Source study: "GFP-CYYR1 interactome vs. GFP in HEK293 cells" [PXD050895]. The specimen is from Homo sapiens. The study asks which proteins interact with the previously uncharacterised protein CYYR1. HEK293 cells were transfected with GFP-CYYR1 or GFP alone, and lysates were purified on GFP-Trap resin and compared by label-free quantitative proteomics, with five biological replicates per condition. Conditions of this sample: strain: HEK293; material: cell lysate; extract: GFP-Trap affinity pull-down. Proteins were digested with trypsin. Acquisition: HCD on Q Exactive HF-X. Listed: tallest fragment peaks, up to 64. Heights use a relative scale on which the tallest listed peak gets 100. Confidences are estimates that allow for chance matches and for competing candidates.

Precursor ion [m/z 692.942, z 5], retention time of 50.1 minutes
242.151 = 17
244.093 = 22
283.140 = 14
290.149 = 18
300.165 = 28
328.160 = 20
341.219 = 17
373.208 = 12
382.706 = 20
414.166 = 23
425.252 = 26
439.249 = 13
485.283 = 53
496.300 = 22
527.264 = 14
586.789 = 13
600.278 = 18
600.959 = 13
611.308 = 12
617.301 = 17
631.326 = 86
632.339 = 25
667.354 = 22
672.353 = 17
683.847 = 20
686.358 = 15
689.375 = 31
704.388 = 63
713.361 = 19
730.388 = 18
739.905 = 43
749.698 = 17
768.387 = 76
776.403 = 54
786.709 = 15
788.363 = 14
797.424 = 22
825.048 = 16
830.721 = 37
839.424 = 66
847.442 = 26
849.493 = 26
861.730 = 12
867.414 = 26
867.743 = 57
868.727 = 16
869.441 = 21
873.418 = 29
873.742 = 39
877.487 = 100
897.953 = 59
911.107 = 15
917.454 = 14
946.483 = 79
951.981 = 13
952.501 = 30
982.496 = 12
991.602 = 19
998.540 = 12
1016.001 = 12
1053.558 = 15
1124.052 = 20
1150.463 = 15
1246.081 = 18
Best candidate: GGNVFAALIQDQSEEEEEEEKHPPKPAKPEK
Certainty: 90%
Modified residues: none | Monoisotopic mass: 3459.6794 Da | Protein match: ATP-binding cassette sub-family F member 1 (ABCF1, Q8NE71) | Protein positions: 128-158 | Organism: Homo sapiens | Residues whose order the peaks leave open: G1-V4, F5-A7, D11-Q12, S13-E14, E15-H22, P23-K28, P29-K31
What each peak is:
- y4-H2O^2, 242.151
- a4, 300.165
- b4, 328.160
- y3, 373.208
- y9^2, 496.300
- b7-NH3, 600.278
- b7, 617.301
- b8-NH3, 713.361
- b8, 730.388
- y19^3, 749.698
- y21^3, 830.721
- y22^3, 873.418
- y23^3, 911.107
- y9, 991.602
- y17^2, 1016.001
- y19^2, 1124.052